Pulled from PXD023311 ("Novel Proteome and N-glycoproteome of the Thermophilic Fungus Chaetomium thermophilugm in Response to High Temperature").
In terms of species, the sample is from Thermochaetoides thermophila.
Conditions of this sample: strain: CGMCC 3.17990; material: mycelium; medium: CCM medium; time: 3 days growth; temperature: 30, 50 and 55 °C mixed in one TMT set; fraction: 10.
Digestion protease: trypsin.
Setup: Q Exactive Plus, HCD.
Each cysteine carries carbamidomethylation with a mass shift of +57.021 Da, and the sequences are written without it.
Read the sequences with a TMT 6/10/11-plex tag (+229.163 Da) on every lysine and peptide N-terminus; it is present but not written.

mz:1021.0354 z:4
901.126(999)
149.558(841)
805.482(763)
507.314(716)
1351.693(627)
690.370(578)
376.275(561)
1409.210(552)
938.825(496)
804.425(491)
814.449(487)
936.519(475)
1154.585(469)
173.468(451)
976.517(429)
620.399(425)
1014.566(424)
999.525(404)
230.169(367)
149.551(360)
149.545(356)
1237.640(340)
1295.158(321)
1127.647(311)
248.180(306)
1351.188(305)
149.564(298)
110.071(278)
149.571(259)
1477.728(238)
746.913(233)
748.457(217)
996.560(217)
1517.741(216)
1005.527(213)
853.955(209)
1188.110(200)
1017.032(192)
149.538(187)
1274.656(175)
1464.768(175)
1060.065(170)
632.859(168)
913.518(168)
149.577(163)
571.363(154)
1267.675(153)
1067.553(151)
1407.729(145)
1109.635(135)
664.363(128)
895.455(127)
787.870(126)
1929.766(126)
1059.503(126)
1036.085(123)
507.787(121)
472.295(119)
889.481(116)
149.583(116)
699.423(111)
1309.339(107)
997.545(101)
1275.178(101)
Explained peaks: 376.275 = y1, 507.314 = y2, 620.399 = y3, 748.457 = y4, 805.482 = y5, 936.519 = y6, 1067.553 = y7, 1154.585 = y8, 1267.675 = y9, 1188.110 = y20^2, 1237.640 = y21^2, 1295.158 = y22^2, 1351.693 = y23^2, 1409.210 = y24^2, 472.295 = b2, 571.363 = b3, 699.423 = b4, 814.449 = b5, 913.518 = b6, 1014.566 = b7, 1127.647 = b8, 632.859 = b9^2, 690.370 = b10^2, 746.913 = b11^2, 804.425 = b12^2, 853.955 = b13^2, 889.481 = b14^2, 1060.065 = b17^2, 1351.188 = b23^2, 901.126 = b23^3, 1407.729 = b24^2, 938.825 = b24^3, 976.517 = b25^3, 1005.527 = b26^3, 996.560 = b7-H2O, 997.545 = b7-NH3, 1109.635 = b8-H2O, 110.071 = imm. H, 230.169 = tag ion
ID: EIVQDVTLHDLDVANARPQGGQDIISMMGQLMK
How sure: 0.99
Mods: only the fixed ones; Molecular formula: C169[13C]8H296N46[15N]2O55S3; Intensity explained: 70%; Bond coverage: 24 of 32; Protein: RuvB-like helicase (CTHT_0006820, G0RYI5); Species: Chaetomium thermophilum